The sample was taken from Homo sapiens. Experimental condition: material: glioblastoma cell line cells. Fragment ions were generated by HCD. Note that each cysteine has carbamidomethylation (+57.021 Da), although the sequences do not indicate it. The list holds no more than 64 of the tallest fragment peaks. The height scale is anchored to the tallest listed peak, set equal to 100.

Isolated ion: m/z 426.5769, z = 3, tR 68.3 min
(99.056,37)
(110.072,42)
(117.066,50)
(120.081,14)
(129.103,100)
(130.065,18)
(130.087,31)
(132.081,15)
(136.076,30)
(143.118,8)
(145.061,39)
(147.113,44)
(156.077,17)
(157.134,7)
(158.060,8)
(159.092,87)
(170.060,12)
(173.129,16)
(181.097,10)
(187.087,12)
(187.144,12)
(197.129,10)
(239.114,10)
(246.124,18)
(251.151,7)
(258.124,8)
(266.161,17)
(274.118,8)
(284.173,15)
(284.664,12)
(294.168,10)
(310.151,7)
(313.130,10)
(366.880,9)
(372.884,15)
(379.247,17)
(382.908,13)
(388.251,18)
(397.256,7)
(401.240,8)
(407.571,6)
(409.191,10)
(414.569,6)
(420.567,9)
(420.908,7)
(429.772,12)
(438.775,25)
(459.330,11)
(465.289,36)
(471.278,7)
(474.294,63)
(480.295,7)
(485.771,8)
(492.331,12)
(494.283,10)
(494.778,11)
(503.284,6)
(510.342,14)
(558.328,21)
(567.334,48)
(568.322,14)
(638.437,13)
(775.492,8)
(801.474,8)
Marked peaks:
| m/z | ion |
|---|---|
| 110.072 | imm(H) |
| 117.066 | a2 |
| 129.103 | y1-H2O |
| 130.087 | y1-NH3 |
| 145.061 | b2 |
| 147.113 | y1 |
| 159.092 | imm(W) |
| 239.114 | internal-TH |
| 246.124 | internal-SW-CO |
| 251.151 | internal-LH |
| 258.124 | internal-WA |
| 266.161 | y2-H2O |
| 274.118 | internal-SW |
| 284.173 | y2 |
| 310.151 | internal-ATH |
| 313.130 | b3-H2O |
| 379.247 | y3-H2O |
| 388.251 | y6++ |
| 397.256 | y3 |
| 407.571 | y10+++ |
| 429.772 | y7-H2O++ |
| 438.775 | y7++ |
| 465.289 | y8-H2O++ |
| 474.294 | y8++ |
| 480.295 | internal-THKL |
| 492.331 | y4-H2O |
| 510.342 | y4 |
| 558.328 | y9-H2O++ |
| 567.334 | y9++ |
| 638.437 | y5 |
| 775.492 | y6 |
Ranking:
1) GSWATHKLLHK 99%
Elemental formula: C59H92N18O14 | Calculated mass: 1276.7040 Da | Mass error: +3.8 ppm | Matched intensity: 67% | Order not shown by the fragments: none